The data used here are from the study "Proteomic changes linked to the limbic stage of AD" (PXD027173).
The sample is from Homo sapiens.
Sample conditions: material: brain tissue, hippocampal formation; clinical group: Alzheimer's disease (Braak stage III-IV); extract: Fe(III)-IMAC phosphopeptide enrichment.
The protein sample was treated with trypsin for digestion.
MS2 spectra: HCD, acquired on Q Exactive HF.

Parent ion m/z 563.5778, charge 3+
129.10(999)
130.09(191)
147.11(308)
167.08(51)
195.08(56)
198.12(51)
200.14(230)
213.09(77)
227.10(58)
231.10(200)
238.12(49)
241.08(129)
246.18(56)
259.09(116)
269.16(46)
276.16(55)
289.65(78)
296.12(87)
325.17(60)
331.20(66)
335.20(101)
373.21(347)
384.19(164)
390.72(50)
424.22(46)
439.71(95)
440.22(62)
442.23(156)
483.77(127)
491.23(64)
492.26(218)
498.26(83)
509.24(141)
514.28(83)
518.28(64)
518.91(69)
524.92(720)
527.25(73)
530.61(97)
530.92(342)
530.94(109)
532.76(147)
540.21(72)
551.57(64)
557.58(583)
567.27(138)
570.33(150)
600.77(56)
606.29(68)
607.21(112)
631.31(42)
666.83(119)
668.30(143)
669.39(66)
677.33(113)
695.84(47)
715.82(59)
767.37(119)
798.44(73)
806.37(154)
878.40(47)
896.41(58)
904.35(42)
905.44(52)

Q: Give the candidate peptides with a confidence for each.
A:
#1 EEAKS(ph)PAEVKS(ph)PEK (confidence 0.99)

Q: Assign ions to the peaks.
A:
y1-H2O 129.10
y1-NH3 130.09
y1 147.11
AK internal 200.14
PE internal 227.10
a2 231.10
b2-H2O 241.08
b2 259.09
y2 276.16
y6-H3PO4++ 335.20
y3 373.21
y6++ 384.19
y7-H2O++ 439.71
b4-H2O 440.22
y4-H3PO4 442.23
y9-H3PO4++ 483.77
b5-H3PO4 527.25
precursor-H3PO4+++ 530.92
y9++ 532.76
y4 540.21
precursor-H2O+++ 557.58
y10-H3PO4++ 567.27
y5-H3PO4 570.33
b5-H2O 607.21
y11-H3PO4++ 631.31
y12-H3PO4++ 666.83
y5 668.30
y6-H3PO4 669.39
y12++ 715.82
y6 767.37
y7-H3PO4 798.44
y7-H2O 878.40
y7 896.41
b8-H2O 904.35

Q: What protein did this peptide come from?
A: Neurofilament heavy polypeptide (NEFH, P12036), residues 536 to 549.

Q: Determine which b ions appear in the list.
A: b2.

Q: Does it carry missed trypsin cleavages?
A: 2 found, after K4 and K10.

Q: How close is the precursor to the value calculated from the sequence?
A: m/z calculated: 563.5775. Resulting error: +0.5 ppm.